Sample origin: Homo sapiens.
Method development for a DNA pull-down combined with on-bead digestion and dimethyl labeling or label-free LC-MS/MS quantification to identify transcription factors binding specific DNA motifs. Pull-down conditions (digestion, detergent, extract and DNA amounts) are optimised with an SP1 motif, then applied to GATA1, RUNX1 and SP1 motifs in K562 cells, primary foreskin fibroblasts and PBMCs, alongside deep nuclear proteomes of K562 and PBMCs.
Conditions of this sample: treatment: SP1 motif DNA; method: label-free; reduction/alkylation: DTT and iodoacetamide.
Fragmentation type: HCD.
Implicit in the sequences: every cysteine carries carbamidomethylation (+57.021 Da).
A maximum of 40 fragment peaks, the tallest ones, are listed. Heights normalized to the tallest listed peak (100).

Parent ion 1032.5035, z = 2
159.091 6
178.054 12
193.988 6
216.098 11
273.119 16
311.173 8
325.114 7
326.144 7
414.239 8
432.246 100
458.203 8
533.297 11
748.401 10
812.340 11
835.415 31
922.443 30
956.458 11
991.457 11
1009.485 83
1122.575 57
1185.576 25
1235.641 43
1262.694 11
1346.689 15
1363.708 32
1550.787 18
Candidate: SQGANGWQIISSSSGATPTSK [99%]
Chemical formula: C86H138N26O33
Error: +0.2 ppm
Intensity explained: 82%
Cleavages seen: 11 of 20
Source protein: Transcription factor Sp1 (SP1, P08047)
Location: 101-121
Species: Homo sapiens
Interpreted peaks: 432.246 = y4+, 1009.485 = y11+, 1122.575 = y12+, 1235.641 = y13+, 1363.708 = y14+, 835.415 = y9+, 922.443 = y10+, 273.119 = b3+, 1346.689 = y14-NH3+, 533.297 = y5+, 216.098 = b2+, 812.340 = b8-NH3+, 991.457 = y11-H2O+, 458.203 = b5+, 414.239 = y4-H2O+, 326.144 = b4-H2O+, 159.091 = W immonium